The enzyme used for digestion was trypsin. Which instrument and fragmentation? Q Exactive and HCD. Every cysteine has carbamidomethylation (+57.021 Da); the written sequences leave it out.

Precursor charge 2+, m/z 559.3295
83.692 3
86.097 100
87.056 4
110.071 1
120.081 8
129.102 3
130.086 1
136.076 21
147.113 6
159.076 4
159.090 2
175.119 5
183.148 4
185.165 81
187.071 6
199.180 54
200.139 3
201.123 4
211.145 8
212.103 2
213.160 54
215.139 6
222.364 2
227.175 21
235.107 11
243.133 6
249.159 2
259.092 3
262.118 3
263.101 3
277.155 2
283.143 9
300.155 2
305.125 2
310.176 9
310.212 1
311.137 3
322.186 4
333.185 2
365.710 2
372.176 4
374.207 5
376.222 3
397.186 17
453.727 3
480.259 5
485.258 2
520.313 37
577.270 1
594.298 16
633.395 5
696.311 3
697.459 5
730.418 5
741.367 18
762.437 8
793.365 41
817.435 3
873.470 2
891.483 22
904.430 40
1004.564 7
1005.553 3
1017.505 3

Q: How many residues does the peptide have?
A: It has 9 residues.

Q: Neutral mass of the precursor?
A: 1116.644 Da, where the mass equals 2 times (m/z − 1.00728).

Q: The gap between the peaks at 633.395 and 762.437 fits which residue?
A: Observed 129.042, residue mass 129.043, matched to glutamate (E).

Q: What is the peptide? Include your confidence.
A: ILEEIPLYK, 99%

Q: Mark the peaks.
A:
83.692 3 ?
86.097 100 imm(L/I)
87.056 4 ?
110.071 1 ?
120.081 8 ?
129.102 3 y1-18
130.086 1 y1-17
136.076 21 imm(Y)
147.113 6 y1
159.076 4 ?
159.090 2 ?
175.119 5 ?
183.148 4 int. IP-28
185.165 81 ?
187.071 6 ?
199.180 54 a2
200.139 3 ?
201.123 4 ?
211.145 8 int. IP
212.103 2 ?
213.160 54 ?
215.139 6 int. LE-28
222.364 2 ?
227.175 21 b2
235.107 11 ?
243.133 6 int. LE
249.159 2 int. LY-28
259.092 3 int. EE
262.118 3 ?
263.101 3 ?
277.155 2 int. LY
283.143 9 ?
300.155 2 ?
305.125 2 ?
310.176 9 y2
310.212 1 ?
311.137 3 ?
322.186 4 ?
333.185 2 ?
365.710 2 ?
372.176 4 int. LEE
374.207 5 int. PLY
376.222 3 ?
397.186 17 ?
453.727 3 ?
480.259 5 ?
485.258 2 b4
520.313 37 y4
577.270 1 ?
594.298 16 ?
633.395 5 y5
696.311 3 ?
697.459 5 ?
730.418 5 ?
741.367 18 ?
762.437 8 y6
793.365 41 ?
817.435 3 ?
873.470 2 y7-18
891.483 22 y7
904.430 40 ?
1004.564 7 y8
1005.553 3 ?
1017.505 3 ?
Further peaks fit a co-eluting peptide: VIYFNFTGR (2+, m/z 558.80): y1 175.119, b2 213.160, y3 333.185, b3 376.222, y4 480.259, y5 594.298, y6 741.367, y7 904.430